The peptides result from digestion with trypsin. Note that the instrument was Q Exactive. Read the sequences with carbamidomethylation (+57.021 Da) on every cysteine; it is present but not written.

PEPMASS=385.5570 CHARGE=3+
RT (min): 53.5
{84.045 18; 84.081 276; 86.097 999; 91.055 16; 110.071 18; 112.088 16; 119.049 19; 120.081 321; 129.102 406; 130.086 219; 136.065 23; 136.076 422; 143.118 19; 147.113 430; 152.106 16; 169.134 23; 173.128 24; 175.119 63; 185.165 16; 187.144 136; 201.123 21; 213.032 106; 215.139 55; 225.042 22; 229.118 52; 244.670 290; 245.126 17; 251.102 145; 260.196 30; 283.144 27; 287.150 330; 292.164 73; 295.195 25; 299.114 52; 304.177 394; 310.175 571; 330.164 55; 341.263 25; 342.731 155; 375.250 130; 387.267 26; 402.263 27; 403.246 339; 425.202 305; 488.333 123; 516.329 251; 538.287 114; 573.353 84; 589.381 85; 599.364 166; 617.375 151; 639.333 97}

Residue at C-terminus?
Lysine, K.

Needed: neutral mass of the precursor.
It is 1153.649 Da, since (m/z − 1.00728) × 3 gives that value.

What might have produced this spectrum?
FRVLTIDYK
Match confidence: 99%

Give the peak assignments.
84.08 -> immonium K-17, 86.10 -> immonium L/I, 112.09 -> immonium R-17, 120.08 -> immonium F, 129.10 -> y1-18, 130.09 -> y1-17, 136.08 -> immonium Y, 147.11 -> y1, 187.14 -> int(LT-28), 201.12 -> int(ID-28), 215.14 -> int(LT), 229.12 -> int(ID), 287.15 -> b2-17, 292.16 -> y2-18, 304.18 -> b2, 310.18 -> y2, 330.16 -> int(TID), 375.25 -> a3, 403.25 -> b3, 425.20 -> y3, 488.33 -> a4, 516.33 -> b4, 538.29 -> y4, 589.38 -> a5, 599.36 -> b5-18, 617.38 -> b5, 639.33 -> y5